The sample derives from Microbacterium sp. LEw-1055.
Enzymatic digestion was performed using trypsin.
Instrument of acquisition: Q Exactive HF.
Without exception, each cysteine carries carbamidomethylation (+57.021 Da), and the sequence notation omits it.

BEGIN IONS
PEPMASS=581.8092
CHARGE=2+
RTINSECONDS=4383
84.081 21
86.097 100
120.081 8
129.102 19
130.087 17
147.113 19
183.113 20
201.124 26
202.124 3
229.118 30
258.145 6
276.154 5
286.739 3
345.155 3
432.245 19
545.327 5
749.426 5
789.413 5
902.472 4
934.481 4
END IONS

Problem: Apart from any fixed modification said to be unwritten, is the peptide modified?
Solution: No modifications to list.

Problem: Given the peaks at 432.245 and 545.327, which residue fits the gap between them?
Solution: A residue mass of 113.084, that of leucine or isoleucine (L/I), matches the observed gap of 113.082.

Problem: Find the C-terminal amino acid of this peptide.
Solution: K = lysine.

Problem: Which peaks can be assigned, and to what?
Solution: 147.11 y1, 276.15 y2, 432.25 y4, 545.33 y5, 749.43 y7, 229.12 b2, 129.10 y1-H2O, 130.09 y1-NH3, 258.15 y2-H2O, 201.12 a2, 84.08 imm K-NH3, 86.10 imm L/I, 120.08 imm F

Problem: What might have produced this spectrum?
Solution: LDANGFLGVEK
Est. probability: 99%